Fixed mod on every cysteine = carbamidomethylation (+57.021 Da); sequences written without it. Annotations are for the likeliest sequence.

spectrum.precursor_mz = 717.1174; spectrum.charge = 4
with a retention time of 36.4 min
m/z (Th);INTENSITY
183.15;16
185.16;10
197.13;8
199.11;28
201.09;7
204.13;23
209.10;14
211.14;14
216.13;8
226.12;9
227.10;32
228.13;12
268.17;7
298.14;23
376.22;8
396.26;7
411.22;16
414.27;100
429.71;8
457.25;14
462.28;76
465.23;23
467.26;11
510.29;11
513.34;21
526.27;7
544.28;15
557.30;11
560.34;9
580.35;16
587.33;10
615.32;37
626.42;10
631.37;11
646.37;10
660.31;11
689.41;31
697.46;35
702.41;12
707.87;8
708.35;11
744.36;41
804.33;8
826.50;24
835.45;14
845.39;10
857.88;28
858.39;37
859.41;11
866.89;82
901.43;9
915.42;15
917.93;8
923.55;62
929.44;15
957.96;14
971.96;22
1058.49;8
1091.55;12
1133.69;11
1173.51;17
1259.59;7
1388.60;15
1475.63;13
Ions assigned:
PL-CO internal	183.15
VP internal	197.13
EP-CO internal	199.11
AE internal	201.09
y(2)	204.13
PL internal	211.14
SK internal	216.13
EP internal	227.10
PLG internal	268.17
PEA internal	298.14
y(4)-H2O	396.26
LPEA internal	411.22
y(4)	414.27
b(9)++	429.71
b(5)	457.25
y(9)++	462.28
b(10)++	465.23
PEAIV internal	510.29
y(5)	513.34
b(6)-H2O	526.27
b(6)	544.28
a(7)	587.33
b(7)	615.32
y(6)	626.42
y(7)	697.46
b(8)	744.36
y(8)	826.50
b(17)-H2O++	857.88
b(17)++	866.89
b(18)++	915.42
y(9)	923.55
b(10)	929.44
b(19)++	971.96
b(11)	1058.49
y(11)	1133.69
b(12)	1173.51
b(14)	1388.60
b(15)	1475.63
Call: RGATASAENAEDSQSKEPLPEAIVPLGK, confident, 99%
Theoretical neutral mass: 2864.4516 Da
Precursor mass error: -3.9 ppm
Bonds covered: 19 of 27
Species: Chaetomium thermophilum
Measured neutral mass: 2864.440 Da
Residues the ladder does not order: R1-A5, S13-Q14, K16-E17, P25-L26, G27-K28

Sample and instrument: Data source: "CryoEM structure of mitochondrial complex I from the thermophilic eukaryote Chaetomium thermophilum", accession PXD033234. Source species: Thermochaetoides thermophila. Purified complex I reduced with TCEP, alkylated with IAA, digested on S-Trap, C18 desalted; nanoLC on 50 cm C18 column, 45 min gradient, Orbitrap Fusion Lumos data-dependent HCD. Protease used: trypsin. How were the spectra acquired? On Orbitrap Fusion Lumos, using HCD.